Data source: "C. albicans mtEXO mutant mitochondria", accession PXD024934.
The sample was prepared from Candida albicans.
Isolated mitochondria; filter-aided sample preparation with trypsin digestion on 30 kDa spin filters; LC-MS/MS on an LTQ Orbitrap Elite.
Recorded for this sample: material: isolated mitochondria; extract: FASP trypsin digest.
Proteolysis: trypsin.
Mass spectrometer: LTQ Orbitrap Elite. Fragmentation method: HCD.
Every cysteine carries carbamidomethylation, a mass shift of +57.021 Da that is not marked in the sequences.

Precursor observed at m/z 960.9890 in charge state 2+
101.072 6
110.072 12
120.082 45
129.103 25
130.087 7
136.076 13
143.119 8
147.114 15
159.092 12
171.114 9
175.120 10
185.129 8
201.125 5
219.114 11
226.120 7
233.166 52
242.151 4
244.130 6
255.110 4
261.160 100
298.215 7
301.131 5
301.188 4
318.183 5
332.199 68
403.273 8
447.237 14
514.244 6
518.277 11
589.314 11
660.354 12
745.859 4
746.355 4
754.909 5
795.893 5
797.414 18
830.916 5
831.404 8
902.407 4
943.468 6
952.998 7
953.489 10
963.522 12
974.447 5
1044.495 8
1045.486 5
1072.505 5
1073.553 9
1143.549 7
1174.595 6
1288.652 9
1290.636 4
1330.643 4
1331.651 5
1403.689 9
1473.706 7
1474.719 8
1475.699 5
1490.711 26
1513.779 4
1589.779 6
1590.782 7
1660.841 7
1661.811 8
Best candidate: IFAVSDNTLYHAAAWNK
Assignment confidence: 0.99
Mods: none; Calculated monoisotopic mass: 1919.9530 Da; Precursor mass error: +5.4 ppm; Share of listed intensity explained: 76%; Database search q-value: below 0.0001; Source protein: Eukaryotic translation initiation factor 3 subunit A (RPG1A, Q59PL9); Protein's organism: Candida albicans; Observed mass: 1919.963 Da; Order not fixed by the main ion series: I1-F2, S5-D6, L9-Y10
Fragment matches:
261.16,b2
332.20,b3
233.17,a2
120.08,imm F
1490.71,y13
129.10,y1-H2O
797.41,y7
147.11,y1
447.24,y3
136.08,imm Y
159.09,imm W
110.07,imm H
660.35,y6
589.31,y5
219.11,internal FA
518.28,y4
1403.69,b13
1288.65,y11
171.11,internal AV
1073.55,y9
143.12,internal AV-CO
1474.72,b14
831.40,b8-NH3
130.09,y1-NH3
1660.84,b15
1473.71,y13-NH3
1590.78,y14 M+1
1589.78,y14
244.13,y2-NH3
1174.60,y10
830.92,b15^2
318.18,internal FAV
301.13,internal YH
746.36,y13^2 M+1
745.86,y13^2